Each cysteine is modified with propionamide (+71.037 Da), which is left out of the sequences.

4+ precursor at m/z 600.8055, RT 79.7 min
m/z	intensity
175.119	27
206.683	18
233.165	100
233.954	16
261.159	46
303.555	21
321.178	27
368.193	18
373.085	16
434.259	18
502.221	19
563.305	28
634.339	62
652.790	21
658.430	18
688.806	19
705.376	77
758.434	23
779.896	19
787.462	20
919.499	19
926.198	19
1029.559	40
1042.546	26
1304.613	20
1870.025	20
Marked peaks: a2 233.17 | b2 261.16 | y3 321.18 | y4 434.26 | y5 563.31 | y6 634.34 | y7 705.38 | y9 919.50
Call: LFPDKESM(+15.99)LDAAFTLAAEISSK - very likely
Precursor mass error: -0.1 ppm | Intensity explained: 50% | Cleavages seen: 7 of 21 | Neutral mass: 2399.193 Da | Order not fixed by the main ion series: L1-F2, P3-F13, T14-L15, S20-K22

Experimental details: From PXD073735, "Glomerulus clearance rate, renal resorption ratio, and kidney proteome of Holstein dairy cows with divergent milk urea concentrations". The specimen is from Bos taurus. Experimental condition: strain: German Holstein; material: kidney cortex and medulla; medium: total mixed ration, 15% crude protein. Digestion protease: trypsin. The experiment used Q Exactive HF as its mass spectrometer.